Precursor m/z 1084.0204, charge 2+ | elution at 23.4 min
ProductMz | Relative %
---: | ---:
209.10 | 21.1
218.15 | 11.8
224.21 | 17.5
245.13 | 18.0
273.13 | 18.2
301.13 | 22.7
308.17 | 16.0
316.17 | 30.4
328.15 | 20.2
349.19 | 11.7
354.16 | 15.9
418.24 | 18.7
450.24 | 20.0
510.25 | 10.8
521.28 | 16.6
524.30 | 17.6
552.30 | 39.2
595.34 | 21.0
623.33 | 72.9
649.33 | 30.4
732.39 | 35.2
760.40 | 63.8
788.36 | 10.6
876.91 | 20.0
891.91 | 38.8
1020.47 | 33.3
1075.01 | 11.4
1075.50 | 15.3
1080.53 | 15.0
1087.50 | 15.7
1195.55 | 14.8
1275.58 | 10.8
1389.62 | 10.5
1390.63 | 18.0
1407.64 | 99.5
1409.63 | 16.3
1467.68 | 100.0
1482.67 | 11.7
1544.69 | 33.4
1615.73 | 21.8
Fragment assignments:
218.15  y2
349.19  y3
450.24  y4
521.28  y5
649.33  y7
1080.53  y11
1195.55  y12
1407.64  y14
1544.69  y15
1615.73  y16
876.91  y17++
245.13  b2
316.17  b3
552.30  b5
623.33  b6
760.40  b7
1087.50  b10
1390.63  b13
788.36  b15++
1389.62  y14-H2O
524.30  a5
595.34  a6
732.39  a7
1075.01  precursor-H2O++
1075.50  precursor-NH3++
209.10  internal HA
308.17  internal AVH
Likeliest peptide: LMAVHAHPDDESSKGAATMAK [0.99]
PTMs: none
Chemical formula: C90H147N27O31S2
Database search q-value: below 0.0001
Protein's organism: Streptomyces peucetius
Order taken from the database: L1-M2, P8-D9, E11-S13, A20-K21

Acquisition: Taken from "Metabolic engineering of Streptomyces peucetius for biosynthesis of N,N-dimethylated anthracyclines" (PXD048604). The sample derives from Streptomyces peucetius subsp. caesius. The enzyme used for digestion was trypsin. Which instrument and fragmentation? Q Exactive HF and HCD.